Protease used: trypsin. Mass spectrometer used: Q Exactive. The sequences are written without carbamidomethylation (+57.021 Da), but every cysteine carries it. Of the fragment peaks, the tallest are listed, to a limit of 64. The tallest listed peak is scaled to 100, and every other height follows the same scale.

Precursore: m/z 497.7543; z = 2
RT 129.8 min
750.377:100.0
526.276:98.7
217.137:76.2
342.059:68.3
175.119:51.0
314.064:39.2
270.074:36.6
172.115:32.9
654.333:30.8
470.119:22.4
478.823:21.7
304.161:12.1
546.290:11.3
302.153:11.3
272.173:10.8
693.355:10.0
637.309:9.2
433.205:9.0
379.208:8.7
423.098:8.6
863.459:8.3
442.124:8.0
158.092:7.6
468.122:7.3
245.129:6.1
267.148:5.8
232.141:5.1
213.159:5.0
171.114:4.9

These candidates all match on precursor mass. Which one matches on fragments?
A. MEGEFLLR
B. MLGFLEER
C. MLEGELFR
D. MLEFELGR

Result: B, MLGFLEER.

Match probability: 99%
Assignments: 750.377 y6, 217.137 a2, 175.119 y1, 304.161 y2, 546.290 y4, 302.153 b3, 693.355 y5, 433.205 y3, 863.459 y7, 158.092 y1-NH3, 245.129 b2, 171.114 internal LG